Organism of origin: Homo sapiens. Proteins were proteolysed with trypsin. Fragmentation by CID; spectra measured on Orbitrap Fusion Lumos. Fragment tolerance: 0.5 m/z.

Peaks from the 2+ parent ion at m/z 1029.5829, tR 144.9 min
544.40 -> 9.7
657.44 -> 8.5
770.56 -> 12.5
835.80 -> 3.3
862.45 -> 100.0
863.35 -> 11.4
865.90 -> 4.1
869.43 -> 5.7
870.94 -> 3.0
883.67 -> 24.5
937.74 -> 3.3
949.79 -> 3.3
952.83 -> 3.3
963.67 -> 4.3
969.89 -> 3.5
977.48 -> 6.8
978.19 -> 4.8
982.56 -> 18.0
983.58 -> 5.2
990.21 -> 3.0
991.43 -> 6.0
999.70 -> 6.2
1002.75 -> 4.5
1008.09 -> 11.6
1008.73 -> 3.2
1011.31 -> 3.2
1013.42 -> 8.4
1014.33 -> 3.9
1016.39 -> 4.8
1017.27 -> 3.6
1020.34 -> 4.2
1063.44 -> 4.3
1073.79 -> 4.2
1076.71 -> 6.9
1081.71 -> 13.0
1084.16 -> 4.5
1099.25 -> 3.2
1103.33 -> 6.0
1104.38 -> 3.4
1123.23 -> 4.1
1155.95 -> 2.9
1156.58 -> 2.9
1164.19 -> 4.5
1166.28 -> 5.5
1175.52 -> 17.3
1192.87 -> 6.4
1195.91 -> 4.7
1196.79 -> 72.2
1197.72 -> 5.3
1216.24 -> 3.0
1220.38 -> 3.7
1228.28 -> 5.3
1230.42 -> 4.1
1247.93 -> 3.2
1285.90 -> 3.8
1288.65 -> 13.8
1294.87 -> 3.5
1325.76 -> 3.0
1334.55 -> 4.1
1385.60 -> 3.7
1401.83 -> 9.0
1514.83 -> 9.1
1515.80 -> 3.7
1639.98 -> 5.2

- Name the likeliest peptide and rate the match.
  (+229.16)-SAGVLLLVVDPC(+57.02)SVPFR
Probability: 99%
Runners-up: none

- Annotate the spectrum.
  544.40,b4+
657.44,b5+
770.56,b6+
862.45,y7+
863.35,y7+ 13C
883.67,b7+
977.48,y8+
982.56,b8+
983.58,b8+ 13C
1081.71,b9+
1175.52,y10+
1196.79,b10+
1197.72,b10+ 13C
1288.65,y11+
1401.83,y12+
1514.83,y13+
1515.80,y13+ 13C
1639.98,b14+

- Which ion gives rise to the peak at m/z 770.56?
  Peak at m/z 770.56, assigned b6+: the first 6 residues (SAGVLL), charge 1+.

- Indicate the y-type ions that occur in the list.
  y7, y8, y10, y11, y12 and y13.

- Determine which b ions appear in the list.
  b4, b5, b6, b7, b8, b9, b10 and b14.